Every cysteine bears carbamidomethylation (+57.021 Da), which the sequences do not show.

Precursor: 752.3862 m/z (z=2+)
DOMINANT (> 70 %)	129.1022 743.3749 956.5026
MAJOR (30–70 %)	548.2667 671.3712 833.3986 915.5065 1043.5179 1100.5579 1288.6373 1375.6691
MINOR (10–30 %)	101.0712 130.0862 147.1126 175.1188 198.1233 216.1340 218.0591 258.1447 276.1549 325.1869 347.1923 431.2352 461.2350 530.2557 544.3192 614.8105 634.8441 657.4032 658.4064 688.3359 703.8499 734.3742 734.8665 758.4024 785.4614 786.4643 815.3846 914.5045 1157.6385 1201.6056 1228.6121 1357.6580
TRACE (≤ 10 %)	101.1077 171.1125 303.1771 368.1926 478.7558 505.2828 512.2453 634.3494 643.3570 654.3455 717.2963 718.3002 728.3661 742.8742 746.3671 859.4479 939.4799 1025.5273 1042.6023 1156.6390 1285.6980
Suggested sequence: KSSTGSPTSPLNAEK
ID confidence: 99%
Molecular formula: C62H106N18O25
Share of listed intensity explained: 65%
Cleavages seen: 12 of 14
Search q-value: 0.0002
Protein match: Myosin light chain kinase, smooth muscle (MYLK, Q15746)
Protein positions: 1771-1785
Organism: Homo sapiens
Observed mass: 1502.758 Da
Stretches of unproven order: P10-N12
Identified fragments:
* 101.1077 = a1
* 129.1022 = y1-H2O
* 130.0862 = y1-NH3
* 147.1126 = y1
* 198.1233 = b2-H2O
* 216.1340 = b2
* 258.1447 = y2-H2O
* 276.1549 = y2
* 325.1869 = int(PLN)
* 347.1923 = y3
* 461.2350 = b5
* 478.7558 = y9 2+
* 530.2557 = b6-H2O
* 548.2667 = b6
* 614.8105 = b13 2+
* 654.3455 = y6-NH3
* 671.3712 = y6
* 688.3359 = y14 2+
* 743.3749 = parent-H2O 2+
* 746.3671 = b8
* 758.4024 = y7
* 815.3846 = b9-H2O
* 833.3986 = b9
* 859.4479 = y8
* 939.4799 = y9-NH3
* 956.5026 = y9
* 1025.5273 = b11-H2O
* 1100.5579 = y11
* 1201.6056 = y12
* 1228.6121 = b13
* 1288.6373 = y13
* 1357.6580 = b14
* 1375.6691 = y14

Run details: The biological source of the sample is Homo sapiens. Experimental condition: material: right atrium biopsy; clinical group: mitral valve regurgitation; fraction: 7. The protease here was trypsin. Instrument and fragmentation method: Q Exactive, HCD.